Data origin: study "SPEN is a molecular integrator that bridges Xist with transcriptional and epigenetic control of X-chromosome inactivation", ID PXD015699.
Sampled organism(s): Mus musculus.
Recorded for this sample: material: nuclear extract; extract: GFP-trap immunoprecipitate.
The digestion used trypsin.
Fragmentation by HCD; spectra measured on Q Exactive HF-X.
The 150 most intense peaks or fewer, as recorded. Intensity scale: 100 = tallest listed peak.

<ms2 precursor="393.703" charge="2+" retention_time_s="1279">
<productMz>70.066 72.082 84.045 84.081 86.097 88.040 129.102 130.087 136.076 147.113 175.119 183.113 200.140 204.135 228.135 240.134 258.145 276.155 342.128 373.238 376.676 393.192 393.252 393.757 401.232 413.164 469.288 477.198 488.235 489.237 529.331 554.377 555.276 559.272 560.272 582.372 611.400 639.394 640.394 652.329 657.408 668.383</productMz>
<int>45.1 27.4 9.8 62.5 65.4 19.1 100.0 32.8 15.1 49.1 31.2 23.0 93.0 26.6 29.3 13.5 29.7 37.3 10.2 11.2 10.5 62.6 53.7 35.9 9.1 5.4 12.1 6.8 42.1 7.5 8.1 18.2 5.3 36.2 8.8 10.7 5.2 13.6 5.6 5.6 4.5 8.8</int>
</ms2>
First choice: NLAPDEK
Posterior probability: 95%
Also possible: none in contention
Elemental formula: C33H55N9O13
Theoretical neutral mass: 785.3919 Da
Share of listed intensity explained: 62%
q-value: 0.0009
Protein: Luc7-like protein 3 (Luc7l3, Q5SUF2)
Protein positions: 17-23
Organism: Mus musculus
Residues the ladder does not order: N1-L2, P4-D5
Fragment matches:
  70.066 P immonium
  84.045 E-H2O immonium
  84.081 K-NH3 immonium
  86.097 L/I immonium
  88.040 D immonium
  129.102 y1-H2O
  130.087 y1-NH3
  147.113 y1
  200.140 a2
  228.135 b2
  258.145 y2-H2O
  276.155 y2
  342.128 int. PDE
  413.164 int. APDE
  488.235 y4
  489.237 y4 13C
  559.272 y5
  560.272 y5 13C
Looks chimeric with: RMLKPYTGSK, charge 3, m/z 394.22; its peaks: b3 401.232, b4 529.331, y5 555.276, y6 652.329